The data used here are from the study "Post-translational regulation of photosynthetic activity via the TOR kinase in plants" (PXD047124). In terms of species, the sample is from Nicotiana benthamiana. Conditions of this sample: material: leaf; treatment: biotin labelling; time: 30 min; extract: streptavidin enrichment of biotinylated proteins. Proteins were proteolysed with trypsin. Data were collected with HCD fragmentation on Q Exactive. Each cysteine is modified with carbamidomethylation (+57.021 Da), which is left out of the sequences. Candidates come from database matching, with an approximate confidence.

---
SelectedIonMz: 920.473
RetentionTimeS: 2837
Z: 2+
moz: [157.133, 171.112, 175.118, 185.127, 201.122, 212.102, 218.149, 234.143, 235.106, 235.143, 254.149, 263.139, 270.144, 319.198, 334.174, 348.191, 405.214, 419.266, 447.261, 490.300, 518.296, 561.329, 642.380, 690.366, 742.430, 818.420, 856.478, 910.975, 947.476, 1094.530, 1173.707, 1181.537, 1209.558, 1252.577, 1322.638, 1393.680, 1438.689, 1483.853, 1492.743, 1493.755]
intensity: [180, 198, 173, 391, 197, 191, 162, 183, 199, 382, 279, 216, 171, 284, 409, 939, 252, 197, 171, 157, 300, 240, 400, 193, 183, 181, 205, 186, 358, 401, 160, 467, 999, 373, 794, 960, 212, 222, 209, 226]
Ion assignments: 218.149 [y2+] | 319.198 [y3+] | 561.329 [y5+] | 690.366 [y6+] | 818.420 [y7+] | 947.476 [y8+] | 1094.530 [y9+] | 1209.558 [y10+] | 1322.638 [y11+] | 1393.680 [y12+] | 1492.743 [y13+] | 185.127 [b2+] | 348.191 [b3+] | 447.261 [b4+] | 518.296 [b5+] | 201.122 [y2-NH3+] | 157.133 [a2+] | 419.266 [a4+] | 490.300 [a5+] | 171.112 [internal-VA] | 235.106 [internal-AY] | 235.143 [internal-YV-CO] | 263.139 [internal-YV] | 334.174 [internal-AYV] | 405.214 [internal-AYVA] | 1493.755 [y13+ 13C]
Putative peptide: LAYVALDFEQELETAK
Certainty: very strong, 99%
Elemental formula: C84H130N18O28
Bond coverage: 12 of 15
Precursor neutral mass: 1838.931 Da
Residues whose order the peaks leave open: L1-A2, L12-E13, A15-K16